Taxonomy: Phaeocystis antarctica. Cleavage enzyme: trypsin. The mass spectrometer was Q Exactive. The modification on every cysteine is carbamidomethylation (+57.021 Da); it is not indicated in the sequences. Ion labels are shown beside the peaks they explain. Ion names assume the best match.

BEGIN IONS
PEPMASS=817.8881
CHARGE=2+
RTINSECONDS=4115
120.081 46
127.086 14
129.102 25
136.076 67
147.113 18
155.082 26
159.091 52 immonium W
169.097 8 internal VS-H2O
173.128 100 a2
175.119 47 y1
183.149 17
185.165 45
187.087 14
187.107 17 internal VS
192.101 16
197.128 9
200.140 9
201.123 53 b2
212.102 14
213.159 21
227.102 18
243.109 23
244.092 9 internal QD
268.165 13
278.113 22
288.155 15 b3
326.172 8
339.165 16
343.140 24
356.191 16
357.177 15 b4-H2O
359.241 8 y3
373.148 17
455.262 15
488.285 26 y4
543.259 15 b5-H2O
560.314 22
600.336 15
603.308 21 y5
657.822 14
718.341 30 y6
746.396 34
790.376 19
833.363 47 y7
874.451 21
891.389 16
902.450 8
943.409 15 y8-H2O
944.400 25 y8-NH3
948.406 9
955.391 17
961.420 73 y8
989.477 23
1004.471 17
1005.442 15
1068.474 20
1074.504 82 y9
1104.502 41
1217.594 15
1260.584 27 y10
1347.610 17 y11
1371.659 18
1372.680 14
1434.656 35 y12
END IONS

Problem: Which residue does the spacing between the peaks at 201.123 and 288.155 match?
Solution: Difference 87.032, in line with serine (S) (residue mass 87.032).

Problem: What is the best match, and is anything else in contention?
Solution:
* TVSSWLQDDDELAR: 0.99

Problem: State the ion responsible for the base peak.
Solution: The m/z 173.128 peak is a2, meaning the first 2 residues (TV), charge 1+, minus CO.

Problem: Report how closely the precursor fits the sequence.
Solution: theoretical_mz=817.8865; error=+2.0 ppm.